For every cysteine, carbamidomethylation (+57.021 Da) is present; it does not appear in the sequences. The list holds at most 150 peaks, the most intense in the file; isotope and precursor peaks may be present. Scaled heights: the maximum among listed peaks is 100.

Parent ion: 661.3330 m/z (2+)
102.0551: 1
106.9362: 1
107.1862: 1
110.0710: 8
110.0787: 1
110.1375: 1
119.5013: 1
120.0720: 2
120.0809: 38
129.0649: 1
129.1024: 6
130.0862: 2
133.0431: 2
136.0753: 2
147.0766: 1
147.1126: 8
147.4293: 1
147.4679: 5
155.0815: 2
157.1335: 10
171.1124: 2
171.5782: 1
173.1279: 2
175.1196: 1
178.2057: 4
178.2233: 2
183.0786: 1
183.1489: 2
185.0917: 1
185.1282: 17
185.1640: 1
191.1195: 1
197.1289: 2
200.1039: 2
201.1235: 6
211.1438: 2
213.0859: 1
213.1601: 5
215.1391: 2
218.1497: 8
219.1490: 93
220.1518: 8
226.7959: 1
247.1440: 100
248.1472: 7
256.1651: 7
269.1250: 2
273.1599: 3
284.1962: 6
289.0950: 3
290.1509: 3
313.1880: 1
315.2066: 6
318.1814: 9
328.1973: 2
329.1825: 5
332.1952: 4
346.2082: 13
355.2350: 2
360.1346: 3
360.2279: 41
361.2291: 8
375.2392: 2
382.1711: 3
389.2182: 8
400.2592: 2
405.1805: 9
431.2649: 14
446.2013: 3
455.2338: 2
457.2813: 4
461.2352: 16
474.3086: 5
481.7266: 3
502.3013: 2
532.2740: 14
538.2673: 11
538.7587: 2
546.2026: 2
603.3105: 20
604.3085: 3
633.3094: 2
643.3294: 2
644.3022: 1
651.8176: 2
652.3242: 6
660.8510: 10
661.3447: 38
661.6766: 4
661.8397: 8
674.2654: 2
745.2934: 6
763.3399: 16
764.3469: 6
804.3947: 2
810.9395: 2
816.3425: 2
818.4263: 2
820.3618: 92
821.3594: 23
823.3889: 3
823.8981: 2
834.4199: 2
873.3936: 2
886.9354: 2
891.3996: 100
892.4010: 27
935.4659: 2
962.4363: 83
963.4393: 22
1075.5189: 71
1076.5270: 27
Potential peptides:
1. FVLAAGCAADQAK, probability 0.99
Monoisotopic mass: 1320.6496 Da; Error: +1.4 ppm; Observed mass: 1320.651 Da; Stretches of unproven order: F1-V2
Ions assigned: 120.0809 Imm-F, 129.0649 internal-AG, 129.1024 y1-H2O, 130.0862 y1-NH3, 133.0431 Imm-C(cam), 147.1126 y1, 157.1335 internal-LA-CO, 185.1282 internal-LA, 185.1640 internal-VL-CO, 200.1039 internal-QA, 201.1235 y2-NH3, 213.1601 internal-VL, 218.1497 y2, 219.1490 a2, 220.1518 a2 iso1, 247.1440 b2, 248.1472 b2 iso1, 256.1651 internal-LAA, 284.1962 internal-VLA, 289.0950 internal-AGC, 313.1880 internal-LAAG, 328.1973 y3-H2O, 329.1825 y3-NH3, 346.2082 y3, 355.2350 internal-VLAA, 360.1346 internal-AAGC, 360.2279 b3, 361.2291 b3 iso1, 382.1711 y7(2+), 431.2649 b4, 446.2013 y9(2+), 461.2352 y4, 474.3086 a5, 481.7266 y10(2+), 502.3013 b5, 532.2740 y5, 538.2673 y11(2+), 603.3105 y6, 604.3085 y6 iso1, 652.3242 prec-H2O(2+), 763.3399 y7, 764.3469 y7 iso1, 820.3618 y8, 821.3594 y8 iso1, 873.3936 y9-H2O, 891.3996 y9, 892.4010 y9 iso1, 962.4363 y10, 963.4393 y10 iso1, 1075.5189 y11, 1076.5270 y11 iso1

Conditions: Instrument: Orbitrap Fusion ETD, HCD. These are synthetic peptides, not a digest.